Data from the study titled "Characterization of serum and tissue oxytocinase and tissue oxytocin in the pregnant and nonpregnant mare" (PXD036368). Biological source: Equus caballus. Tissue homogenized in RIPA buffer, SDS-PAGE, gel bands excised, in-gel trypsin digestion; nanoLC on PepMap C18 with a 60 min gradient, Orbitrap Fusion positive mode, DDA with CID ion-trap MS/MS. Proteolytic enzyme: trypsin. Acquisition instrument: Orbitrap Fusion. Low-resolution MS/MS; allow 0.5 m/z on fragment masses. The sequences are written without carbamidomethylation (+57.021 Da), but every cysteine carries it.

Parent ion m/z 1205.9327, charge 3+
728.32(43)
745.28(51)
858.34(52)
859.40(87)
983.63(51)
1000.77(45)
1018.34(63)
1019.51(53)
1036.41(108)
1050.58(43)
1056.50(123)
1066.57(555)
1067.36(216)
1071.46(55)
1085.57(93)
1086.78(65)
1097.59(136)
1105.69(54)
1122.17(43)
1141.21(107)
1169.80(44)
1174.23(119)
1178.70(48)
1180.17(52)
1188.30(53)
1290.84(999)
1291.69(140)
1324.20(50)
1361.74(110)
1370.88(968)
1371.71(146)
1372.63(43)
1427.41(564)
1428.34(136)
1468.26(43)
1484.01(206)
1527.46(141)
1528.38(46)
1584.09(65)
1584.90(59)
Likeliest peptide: EATFNSLLCPSDAEVSDQLSLKLPPNVVEESAR (confidence 0.90)
Theoretical neutral mass: 3614.7774 Da | Cleavages seen: 8 of 32 | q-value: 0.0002 | Protein: Alpha-2-macroglobulin (A2M, F6RI47) | Observed mass: 3614.776 Da | Residues the ladder does not order: E1-F4, P10-D12, A13-L23, P24-R33
Fragment assignments: 1097.59 y10 | 1141.21 y21++ | 1290.84 y24++ | 1370.88 y25++ | 1427.41 y26++ | 1484.01 y27++ | 1527.46 y28++ | 1056.50 y29+++ | 1036.41 b9 | 1361.74 y25-H2O++ | 745.28 b7-H2O | 858.34 b8-H2O | 859.40 b8-NH3